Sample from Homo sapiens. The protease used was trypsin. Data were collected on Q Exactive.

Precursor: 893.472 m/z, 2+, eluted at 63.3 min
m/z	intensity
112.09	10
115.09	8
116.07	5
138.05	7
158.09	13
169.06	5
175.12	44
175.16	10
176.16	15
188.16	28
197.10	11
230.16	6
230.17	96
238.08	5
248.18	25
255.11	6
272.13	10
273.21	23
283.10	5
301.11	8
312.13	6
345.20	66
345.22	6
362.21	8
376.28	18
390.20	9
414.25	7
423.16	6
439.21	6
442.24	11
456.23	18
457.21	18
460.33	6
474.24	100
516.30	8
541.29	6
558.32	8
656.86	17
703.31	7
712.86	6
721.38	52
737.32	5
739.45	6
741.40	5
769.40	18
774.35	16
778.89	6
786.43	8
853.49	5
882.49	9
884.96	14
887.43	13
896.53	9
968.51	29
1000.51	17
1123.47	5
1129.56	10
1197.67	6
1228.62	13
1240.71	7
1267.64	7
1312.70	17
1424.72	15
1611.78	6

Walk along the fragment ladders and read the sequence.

The 2+ precursor at m/z 893.472 corresponds to a neutral mass of 1784.929 Da.

Reading the y ions from the C-terminus, with water plus a proton (19.018) as the start:
y1 175.12: +156.10 = R
y(n) 474.24: +299.12 = a gap of unknown composition
y(n) 703.31: +229.07 = a gap consistent with D + N
y(n) 774.35: +71.04 = A
y(n) 887.43: +113.08 = L/I
y(n) 1000.51: +113.08 = L/I
y(n) 1129.56: +129.05 = E
y(n) 1228.62: +99.06 = V
Whole peptide (MH+) minus the last y ion: 557.32 = a gap of unknown composition

Series: b; read from: N-terminus; start: a proton (1.007):
b1 345.20: +344.19 = a gap consistent with D, after taking off the terminal +229.16
b3 558.32: +213.12 = a gap consistent with G + R, or N + V
b5 786.43: +228.11 = a gap consistent with D + L/I, or E + V, or M + P
b(n) 1197.67: +411.24 = a gap of unknown composition
b(n) 1312.70: +115.03 = D

Across the two ladders, b 1197.67 to the complement of y 703.31: 114.04 = N

Result: <gap 344.19><gap 213.12>VELLAND<gap 299.12>R, incomplete where a mass is shown. I and L are not distinguished.

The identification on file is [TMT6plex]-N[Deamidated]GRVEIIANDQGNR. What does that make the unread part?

- [TMT6plex]-N[Deamidated]: calculated 344.190, observed 344.19
- GR: calculated 213.123, observed 213.12
- QGN: calculated 299.123, observed 299.12
Its calculated mass is 1784.933 Da, and the precursor gives 1784.929.

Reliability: 99%
Peak labels:
| m/z | ion |
|---|---|
| 112.09 | Imm-R-NH3 |
| 158.09 | y1-NH3 |
| 175.12 | y1 |
| 230.17 | cleaved tag |
| 272.13 | y2-NH3 |
| 301.11 | int. AND |
| 345.20 | b1 |
| 442.24 | int. GRVE |
| 456.23 | y4-H2O |
| 457.21 | y4-NH3 |
| 474.24 | y4 |
| 541.29 | b3-NH3 |
| 558.32 | b3 |
| 656.86 | b10++ |
| 703.31 | y6 |
| 712.86 | y13-NH3++ |
| 721.38 | y13++ |
| 769.40 | b5-NH3 |
| 774.35 | y7 |
| 786.43 | b5 |
| 882.49 | b6-NH3 |
| 884.96 | precursor-NH3++ |
| 887.43 | y8 |
| 1000.51 | y9 |
| 1129.56 | y10 |
| 1197.67 | b9 |
| 1228.62 | y11 |
| 1312.70 | b10 |
| 1424.72 | y13-NH3 |